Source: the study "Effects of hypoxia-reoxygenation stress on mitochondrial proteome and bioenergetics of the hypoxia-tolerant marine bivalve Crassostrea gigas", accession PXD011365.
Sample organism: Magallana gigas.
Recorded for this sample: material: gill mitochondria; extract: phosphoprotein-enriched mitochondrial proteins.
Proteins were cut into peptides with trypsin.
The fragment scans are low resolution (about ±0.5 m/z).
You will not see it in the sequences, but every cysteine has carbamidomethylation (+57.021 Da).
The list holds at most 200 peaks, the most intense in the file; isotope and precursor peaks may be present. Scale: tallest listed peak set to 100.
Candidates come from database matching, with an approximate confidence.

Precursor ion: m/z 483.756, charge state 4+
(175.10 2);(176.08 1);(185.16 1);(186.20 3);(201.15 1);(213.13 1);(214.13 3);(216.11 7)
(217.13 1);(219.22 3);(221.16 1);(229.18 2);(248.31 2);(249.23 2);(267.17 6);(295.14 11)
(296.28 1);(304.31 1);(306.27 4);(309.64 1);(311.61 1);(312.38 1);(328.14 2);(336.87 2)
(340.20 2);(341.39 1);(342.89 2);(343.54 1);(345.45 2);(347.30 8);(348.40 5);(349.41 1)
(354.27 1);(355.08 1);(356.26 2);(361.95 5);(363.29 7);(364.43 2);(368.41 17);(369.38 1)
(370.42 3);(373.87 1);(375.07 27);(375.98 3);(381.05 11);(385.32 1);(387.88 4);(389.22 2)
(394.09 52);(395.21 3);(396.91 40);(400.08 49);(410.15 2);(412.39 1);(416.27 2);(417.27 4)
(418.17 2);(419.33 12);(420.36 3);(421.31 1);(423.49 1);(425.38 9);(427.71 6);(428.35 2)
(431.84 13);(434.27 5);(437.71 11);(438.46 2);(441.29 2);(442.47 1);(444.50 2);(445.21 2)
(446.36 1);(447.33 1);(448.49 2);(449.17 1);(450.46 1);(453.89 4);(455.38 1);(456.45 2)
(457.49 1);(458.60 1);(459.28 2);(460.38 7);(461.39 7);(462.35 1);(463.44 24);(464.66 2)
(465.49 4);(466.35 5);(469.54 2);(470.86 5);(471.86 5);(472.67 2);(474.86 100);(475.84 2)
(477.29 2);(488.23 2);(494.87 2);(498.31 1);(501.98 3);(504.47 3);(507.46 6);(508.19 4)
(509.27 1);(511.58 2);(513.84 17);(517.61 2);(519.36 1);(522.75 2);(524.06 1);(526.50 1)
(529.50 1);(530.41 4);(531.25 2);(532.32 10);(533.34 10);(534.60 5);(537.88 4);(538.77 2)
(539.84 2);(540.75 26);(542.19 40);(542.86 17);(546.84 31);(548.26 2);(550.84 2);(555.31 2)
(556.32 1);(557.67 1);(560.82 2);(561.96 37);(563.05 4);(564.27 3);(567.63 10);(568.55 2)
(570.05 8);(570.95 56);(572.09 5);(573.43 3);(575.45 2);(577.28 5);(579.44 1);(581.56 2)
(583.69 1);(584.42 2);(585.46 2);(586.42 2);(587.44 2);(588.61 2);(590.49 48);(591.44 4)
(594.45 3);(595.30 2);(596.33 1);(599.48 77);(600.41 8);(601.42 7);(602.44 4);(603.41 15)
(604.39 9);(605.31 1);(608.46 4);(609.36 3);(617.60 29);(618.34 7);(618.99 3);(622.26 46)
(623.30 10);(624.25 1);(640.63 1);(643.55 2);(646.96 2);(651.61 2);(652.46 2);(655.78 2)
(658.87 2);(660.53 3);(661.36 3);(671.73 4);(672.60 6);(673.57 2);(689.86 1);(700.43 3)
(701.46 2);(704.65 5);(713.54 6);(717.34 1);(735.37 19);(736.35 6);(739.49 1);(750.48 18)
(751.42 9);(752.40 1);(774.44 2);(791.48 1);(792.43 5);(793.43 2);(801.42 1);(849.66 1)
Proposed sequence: YMVIDLGGGTADISVHKR (almost certain)
Chemical formula: C84H138N24O26S
Matched intensity: 44%
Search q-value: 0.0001
Neutral mass: 1930.995 Da
Stretches of unproven order: Y1-M2, I4-D5, G9-T10, A11-R18
Identified fragments:
599.48	y12++
570.95	y11++
394.09	b3+
400.08	y12+++
590.49	y17+++ or y12-H2O++
622.26	b5+
396.91	b7++
542.19	y10++
546.84	y16+++
463.44	y8++
735.37	b6+
513.84	y9++ or y15+++
368.41	b6++
381.05	y11+++
437.71	y13+++
295.14	b2+
533.34	y10-H2O++
623.30	b5+ 13C
425.38	b8++
736.35	b6+ 13C
792.43	b7+
395.21	b3+ 13C
793.43	b7+ 13C